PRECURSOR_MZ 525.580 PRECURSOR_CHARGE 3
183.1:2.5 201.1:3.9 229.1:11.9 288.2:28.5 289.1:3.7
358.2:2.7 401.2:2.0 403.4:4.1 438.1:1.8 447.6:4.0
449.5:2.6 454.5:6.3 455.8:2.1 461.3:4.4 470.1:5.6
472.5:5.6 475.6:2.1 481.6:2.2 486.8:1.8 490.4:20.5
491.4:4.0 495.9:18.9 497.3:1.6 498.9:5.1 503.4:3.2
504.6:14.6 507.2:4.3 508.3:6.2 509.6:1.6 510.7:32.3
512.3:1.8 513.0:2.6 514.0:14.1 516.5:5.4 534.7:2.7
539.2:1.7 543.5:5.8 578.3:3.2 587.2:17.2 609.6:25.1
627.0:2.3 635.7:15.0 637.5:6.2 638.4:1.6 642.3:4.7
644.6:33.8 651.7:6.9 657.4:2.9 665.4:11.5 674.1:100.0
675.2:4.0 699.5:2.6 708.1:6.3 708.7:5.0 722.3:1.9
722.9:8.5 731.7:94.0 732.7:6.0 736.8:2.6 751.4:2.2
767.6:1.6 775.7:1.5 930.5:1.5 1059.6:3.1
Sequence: IDEYM[Oxidation]RNFSDLR
P(correct): 99%
Monoisotopic mass: 1573.7195 Da | Bond coverage: 9 of 11 | From protein: Protein phosphatase 1B (Ppm1b, P36993) | Taxon: Mus musculus | Neutral mass: 1573.718 Da | Order not fixed by the main ion series: Y4-M5, L11-R12
Marked peaks:
201.1  a2
229.1  b2
288.2  y2
358.2  b3
403.4  y3
454.5  y7(2+)
490.4  y4
491.4  y4 isotope
543.5  b8(2+)
587.2  b9(2+)
609.6  y9(2+)
635.7  b10-18(2+) or b10-17(2+)
637.5  y5
638.4  y5 isotope
644.6  b10(2+)
674.1  y10(2+)
731.7  y11(2+)
751.4  y6

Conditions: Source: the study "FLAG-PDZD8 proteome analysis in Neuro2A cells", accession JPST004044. Sample source (organism): Mus musculus. Recorded for this sample: strain: Neuro2A; material: cells; extract: FLAG immunoprecipitate. Protease: trypsin. Instrument: LTQ Orbitrap. Fragments were measured at unit resolution, so match them within 0.5 m/z.